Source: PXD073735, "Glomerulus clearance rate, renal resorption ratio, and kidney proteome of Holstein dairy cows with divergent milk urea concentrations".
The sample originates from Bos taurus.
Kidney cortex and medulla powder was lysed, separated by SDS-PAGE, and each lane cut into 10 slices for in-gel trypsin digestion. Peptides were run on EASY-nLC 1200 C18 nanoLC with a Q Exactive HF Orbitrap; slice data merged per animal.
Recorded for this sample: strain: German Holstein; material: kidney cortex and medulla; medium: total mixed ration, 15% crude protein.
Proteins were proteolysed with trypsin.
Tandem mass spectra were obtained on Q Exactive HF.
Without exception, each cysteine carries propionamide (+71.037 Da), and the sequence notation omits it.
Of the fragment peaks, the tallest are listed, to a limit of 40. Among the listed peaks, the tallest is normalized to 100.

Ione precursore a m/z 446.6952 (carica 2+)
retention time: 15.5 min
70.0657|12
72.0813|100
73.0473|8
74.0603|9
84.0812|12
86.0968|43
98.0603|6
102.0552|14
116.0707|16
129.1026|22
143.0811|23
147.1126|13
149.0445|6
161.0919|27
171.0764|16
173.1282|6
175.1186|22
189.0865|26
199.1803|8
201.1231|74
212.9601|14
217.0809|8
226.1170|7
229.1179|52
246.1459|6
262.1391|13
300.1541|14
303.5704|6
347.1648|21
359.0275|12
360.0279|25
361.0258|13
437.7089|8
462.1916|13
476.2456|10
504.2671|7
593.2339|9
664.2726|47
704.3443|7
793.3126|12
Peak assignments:
72.0813	imm V
201.1231	a2+
229.1179	b2+
664.2726	y6+
175.1186	y1+
347.1648	y3+
300.1541	b3+
102.0552	imm E
462.1916	y4+
793.3126	y7+
593.2339	y5+
Peptide call: VEAMDGDR (confidence 0.99)
Mods: none; Elemental formula: C34H57N11O15S; Calculated monoisotopic mass: 891.3756 Da; Matched intensity: 49%; Bond coverage: 6 of 7; Protein match: Cadherin related family member 2 (CDHR2, A0ABI0NJ88); Protein positions: 342-349; Observed mass: 891.376 Da